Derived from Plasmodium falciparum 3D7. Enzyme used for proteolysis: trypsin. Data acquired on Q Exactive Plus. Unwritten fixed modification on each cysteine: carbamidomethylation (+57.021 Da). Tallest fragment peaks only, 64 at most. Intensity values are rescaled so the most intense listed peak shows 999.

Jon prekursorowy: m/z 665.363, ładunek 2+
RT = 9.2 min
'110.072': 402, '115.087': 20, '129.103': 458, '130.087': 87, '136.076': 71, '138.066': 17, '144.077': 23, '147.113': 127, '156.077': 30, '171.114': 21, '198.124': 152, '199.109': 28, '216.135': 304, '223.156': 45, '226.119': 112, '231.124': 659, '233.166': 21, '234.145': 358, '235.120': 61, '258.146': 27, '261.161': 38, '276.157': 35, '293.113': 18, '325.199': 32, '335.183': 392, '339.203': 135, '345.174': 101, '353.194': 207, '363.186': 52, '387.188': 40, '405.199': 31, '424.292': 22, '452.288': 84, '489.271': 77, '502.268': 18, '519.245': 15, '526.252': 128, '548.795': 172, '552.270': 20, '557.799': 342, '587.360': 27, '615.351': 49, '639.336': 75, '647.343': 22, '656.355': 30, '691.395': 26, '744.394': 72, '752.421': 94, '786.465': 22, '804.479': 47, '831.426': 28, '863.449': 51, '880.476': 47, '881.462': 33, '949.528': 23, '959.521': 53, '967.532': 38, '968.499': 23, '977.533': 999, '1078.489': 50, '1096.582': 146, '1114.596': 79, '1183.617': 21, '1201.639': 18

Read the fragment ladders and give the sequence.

The precursor is at m/z 665.363, its charge is 2+, and its neutral mass is 1328.711 Da.

y series read C-terminus first; origin at water plus a proton (19.018):
y1 147.113: +128.095 = K
y2 234.145: +87.032 = S
y3 363.186: +129.041 = E
y4 526.252: +163.066 = Y
y5 639.336: +113.084 = L/I
y6 752.421: +113.085 = L/I
y7 880.476: +128.055 = Q
y8 977.533: +97.057 = P
y9 1114.596: +137.063 = H
Interval from the last y ion to the full peptide (MH+): 215.12 = possibly K + S (order not shown)

b ladder (N-terminus first), start = proton (1.007):
b2 216.135: +215.128 = possibly K + S (order not shown)
b3 353.194: +137.059 = H
b? 691.395: +338.201 = a gap, left open
b? 804.479: +113.084 = L/I
b? 967.532: +163.053 = Y
b? 1096.582: +129.050 = E
b? 1183.617: +87.035 = S
From the last b ion up to MH+ less water: 128.09 = K

These steps get as far as [215.128 Da]HPQLLYESK, leaving the gaps open. Leu and Ile weigh the same, so both are written L.

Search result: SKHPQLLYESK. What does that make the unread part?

215.128 Da is SK, whose residues add up to 215.127.
Whole peptide: calculated 1328.709 Da, measured 1328.711.

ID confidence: confident
Peaks accounted for: imm. H (110.072); y1-H2O (129.103); y1-NH3 (130.087); imm. Y (136.076); y1 (147.113); b2-H2O (198.124); b2-NH3 (199.109); b2 (216.135); int PQ (226.119); y2 (234.145); int HP (235.120); int YE (293.113); a3 (325.199); b3-H2O (335.183); int PQL (339.203); y3-H2O (345.174); b3 (353.194); y3 (363.186); int PQLL (452.288); y8++ (489.271); y4 (526.252); b9++ (548.795); y9++ (557.799); int PQLLY (615.351); y5 (639.336); parent-H2O++ (656.355); b6 (691.395); int PQLLYE (744.394); y6 (752.421); b7-H2O (786.465); b7 (804.479); y7-NH3 (863.449); y7 (880.476); b8-H2O (949.528); y8-H2O (959.521); b8 (967.532); y8 (977.533); b9 (1096.582); y9 (1114.596); b10 (1183.617)